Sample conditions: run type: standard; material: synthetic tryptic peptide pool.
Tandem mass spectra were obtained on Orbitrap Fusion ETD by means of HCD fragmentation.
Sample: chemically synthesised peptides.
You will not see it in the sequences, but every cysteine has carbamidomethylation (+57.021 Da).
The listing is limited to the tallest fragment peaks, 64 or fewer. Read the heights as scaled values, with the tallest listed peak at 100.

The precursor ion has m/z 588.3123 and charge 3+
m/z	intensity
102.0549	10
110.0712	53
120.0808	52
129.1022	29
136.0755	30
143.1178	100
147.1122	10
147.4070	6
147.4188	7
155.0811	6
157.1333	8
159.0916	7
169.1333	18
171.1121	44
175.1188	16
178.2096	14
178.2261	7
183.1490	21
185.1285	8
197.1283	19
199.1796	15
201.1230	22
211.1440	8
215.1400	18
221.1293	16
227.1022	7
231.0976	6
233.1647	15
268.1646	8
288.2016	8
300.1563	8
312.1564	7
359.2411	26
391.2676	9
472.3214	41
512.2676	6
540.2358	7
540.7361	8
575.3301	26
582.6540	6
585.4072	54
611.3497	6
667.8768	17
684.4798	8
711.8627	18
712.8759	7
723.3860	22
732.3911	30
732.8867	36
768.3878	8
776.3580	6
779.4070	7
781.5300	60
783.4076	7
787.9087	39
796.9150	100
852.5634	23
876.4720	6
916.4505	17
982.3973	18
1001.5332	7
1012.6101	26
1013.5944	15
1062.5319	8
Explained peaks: 175.1188: y1+ | 288.2016: y2+ | 359.2411: y3+ | 472.3214: y4+ | 585.4072: y5+ | 684.4798: y6+ | 781.5300: y7+ | 391.2676: y7++ | 852.5634: y8+ | 1012.6101: y9+ | 575.3301: y10++ | 667.8768: y12++ | 732.3911: y13++ | 796.9150: y14++ | 171.1121: b2+ | 300.1563: b3+ | 982.3973: b9+ | 540.2358: b10++ | 723.3860: y13-H2O++ | 787.9087: y14-H2O++ | 143.1178: a2+ | 157.1333: int LA-CO | 169.1333: int PV-CO | 185.1285: int LA | 197.1283: int PV | 268.1646: int APV | 102.0549: E immonium | 110.0712: H immonium | 540.7361: b10++ M+1 | 732.8867: y13++ M+1
Candidate sequences:
  GLEENAHCAPVLLALR: 0.99
PTMs: only the fixed ones
Theoretical neutral mass: 1761.9196 Da
Precursor mass error: -2.6 ppm
Backbone bonds with an ion: 13 of 15
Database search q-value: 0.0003
Observed mass: 1761.915 Da